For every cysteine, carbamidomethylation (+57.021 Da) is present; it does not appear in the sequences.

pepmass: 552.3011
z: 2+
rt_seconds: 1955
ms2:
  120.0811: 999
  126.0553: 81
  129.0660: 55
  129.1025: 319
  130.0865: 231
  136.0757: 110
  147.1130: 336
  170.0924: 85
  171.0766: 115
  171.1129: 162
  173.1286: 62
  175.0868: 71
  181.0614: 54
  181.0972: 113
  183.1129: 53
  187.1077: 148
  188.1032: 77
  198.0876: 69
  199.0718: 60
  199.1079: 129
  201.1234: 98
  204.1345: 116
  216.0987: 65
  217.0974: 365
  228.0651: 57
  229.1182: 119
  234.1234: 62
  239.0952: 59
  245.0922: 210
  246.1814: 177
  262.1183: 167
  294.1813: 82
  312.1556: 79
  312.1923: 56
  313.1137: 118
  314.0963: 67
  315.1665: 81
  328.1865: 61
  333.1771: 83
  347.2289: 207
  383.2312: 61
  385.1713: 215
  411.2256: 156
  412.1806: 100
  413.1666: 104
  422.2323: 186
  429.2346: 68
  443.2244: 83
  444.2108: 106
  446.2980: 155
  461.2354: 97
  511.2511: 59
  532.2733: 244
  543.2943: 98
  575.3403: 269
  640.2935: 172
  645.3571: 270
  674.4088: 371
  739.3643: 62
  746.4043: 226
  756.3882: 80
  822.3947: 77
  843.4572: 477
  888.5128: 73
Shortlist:
#1 QSDVVEVTVK [confident, 99%]
Molecular formula: C47H82N12O18
Mass error: +0.6 ppm
Intensity explained: 35%
Bonds covered: 7 of 9
Neutral mass: 1102.588 Da
Fragment ions: 674.4088 = y6, 147.1130 = y1, 129.1025 = y1-18, 575.3403 = y5, 130.0865 = y1-17, 347.2289 = y3, 246.1814 = y2, 640.2935 = b6-18, 446.2980 = y4, 313.1137 = b3-18, 413.1666 = b4-17, 412.1806 = b4-18, 543.2943 = p-18^2+, 188.1032 = a2, 888.5128 = y8, 198.0876 = b2-18, 429.2346 = internal VEVT, 314.0963 = b3-17, 216.0987 = b2, 739.3643 = b7-18, 328.1865 = internal VVE, 199.0718 = b2-17, 511.2511 = b5-18

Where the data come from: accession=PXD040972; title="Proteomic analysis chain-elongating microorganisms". Experimental condition: organism: Clostridium kluyveri-dominated enrichment culture; material: cell pellet; medium: mineral medium. Digest: trypsin. Instrument = Q Exactive; fragmentation = HCD.